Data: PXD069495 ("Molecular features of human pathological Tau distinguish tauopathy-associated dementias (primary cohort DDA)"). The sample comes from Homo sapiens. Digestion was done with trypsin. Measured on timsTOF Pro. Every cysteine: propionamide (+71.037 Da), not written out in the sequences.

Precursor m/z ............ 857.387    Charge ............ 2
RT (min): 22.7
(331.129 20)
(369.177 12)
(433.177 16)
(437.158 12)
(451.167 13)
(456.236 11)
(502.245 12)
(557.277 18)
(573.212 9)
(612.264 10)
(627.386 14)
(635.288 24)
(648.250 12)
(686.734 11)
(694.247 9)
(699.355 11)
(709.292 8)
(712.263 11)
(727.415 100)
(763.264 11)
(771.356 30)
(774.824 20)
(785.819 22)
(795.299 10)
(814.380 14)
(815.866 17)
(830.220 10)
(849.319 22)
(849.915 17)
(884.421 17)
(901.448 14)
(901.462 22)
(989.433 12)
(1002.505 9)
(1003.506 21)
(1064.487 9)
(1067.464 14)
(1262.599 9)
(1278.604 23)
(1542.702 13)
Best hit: SSCSFETCPRPTEK, probable, 90%
Chemical formula: C70H112N20O26S2
Backbone bonds with an ion: 4 of 13
Protein match: Myosin phosphatase Rho-interacting protein (MPRIP, Q6WCQ1)
Taxon: Homo sapiens
Observed mass: 1712.759 Da
Matched peaks:
m/z 456.236: y(4)-H2O
m/z 557.277: y(9)-H2O^2
m/z 694.247: b(6)-H2O
m/z 712.263: b(6)
m/z 727.415: y(6)
m/z 795.299: b(7)-H2O
m/z 884.421: y(7)-NH3
m/z 901.462: y(7)
m/z 1002.505: y(8)
m/z 1278.604: y(10)